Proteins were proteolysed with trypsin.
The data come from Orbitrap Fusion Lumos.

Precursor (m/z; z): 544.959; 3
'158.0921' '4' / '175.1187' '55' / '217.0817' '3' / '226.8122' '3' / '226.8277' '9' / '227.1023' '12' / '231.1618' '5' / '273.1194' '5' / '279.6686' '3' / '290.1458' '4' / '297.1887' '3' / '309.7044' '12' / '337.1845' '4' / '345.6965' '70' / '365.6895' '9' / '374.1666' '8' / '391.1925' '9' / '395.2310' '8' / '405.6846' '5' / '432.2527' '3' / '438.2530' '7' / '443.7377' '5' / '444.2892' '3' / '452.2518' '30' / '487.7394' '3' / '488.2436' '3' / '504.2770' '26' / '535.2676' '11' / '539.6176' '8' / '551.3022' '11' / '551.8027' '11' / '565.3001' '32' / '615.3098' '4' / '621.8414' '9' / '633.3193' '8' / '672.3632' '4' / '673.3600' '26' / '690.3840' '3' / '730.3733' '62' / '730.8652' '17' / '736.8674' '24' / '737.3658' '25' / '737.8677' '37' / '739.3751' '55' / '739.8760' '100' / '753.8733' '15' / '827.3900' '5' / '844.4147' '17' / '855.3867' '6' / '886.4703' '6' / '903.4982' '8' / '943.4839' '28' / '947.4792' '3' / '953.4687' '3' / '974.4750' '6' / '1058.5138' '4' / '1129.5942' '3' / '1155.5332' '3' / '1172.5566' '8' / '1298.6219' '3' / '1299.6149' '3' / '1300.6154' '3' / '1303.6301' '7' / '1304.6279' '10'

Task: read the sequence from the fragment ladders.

Given a precursor m/z of 544.959 and a charge of 3+, the neutral mass equals 1631.855 Da.

Here is the y series, read from the C-terminus and starting from water plus a proton (19.018):
y1 175.1187: +156.1009 = R
y2 290.1458: +115.0271 = D
y3 391.1925: +101.0467 = T
y4 504.2770: +113.0845 = L/I
y5 633.3193: +129.0423 = E
y6 730.3733: +97.0540 = P
y7 844.4147: +114.0414 = N
y8 943.4839: +99.0692 = V
y9 1058.5138: +115.0299 = D
y10 1172.5566: +114.0428 = N
Last y ion to whole peptide (MH+): 460.31 = R with the terminal +304.21

The b ladder begins at 1.007 (a proton) and is read from the N-terminus:
b(n) 690.3840: +689.3767 = an unread stretch
b(n) 903.4982: +213.1142 = a gap (could be G + R, or N + V, in either order)
b(n) 1129.5942: +226.0960 = a gap (could be E + P, in either order)

The spectrum is assigned to [TMTpro]-RNDVNPEITDR, calculated mass 1631.855 Da. These steps cannot tell L from I.

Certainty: 0.99
Fragment matches: {"b3^2+": 345.70, "y6": 730.37, "y1": 175.12, "b7^2+": 565.30, "b5^2+": 452.25, "y8": 943.48, "b3-17": 673.36, "y4": 504.28, "y7": 844.41, "internal-PE": 227.10, "y3": 391.19, "b8^2+": 621.84, "y6^2+": 365.69, "y5": 633.32, "y10": 1172.56, "y3-17": 374.17, "b5": 903.50, "b4^2+": 395.23, "b5-17": 886.47, "b5-17^2+": 443.74, "y7-17": 827.39, "y2-17": 273.12, "b1^2+": 231.16, "y2": 290.15, "y1-17": 158.09, "b3-17^2+": 337.18, "y5-18": 615.31, "y9": 1058.51, "b9^2+": 672.36, "b3": 690.38, "b7": 1129.59, "y10-17": 1155.53, "b2-17^2+": 279.67, "internal-TD": 217.08}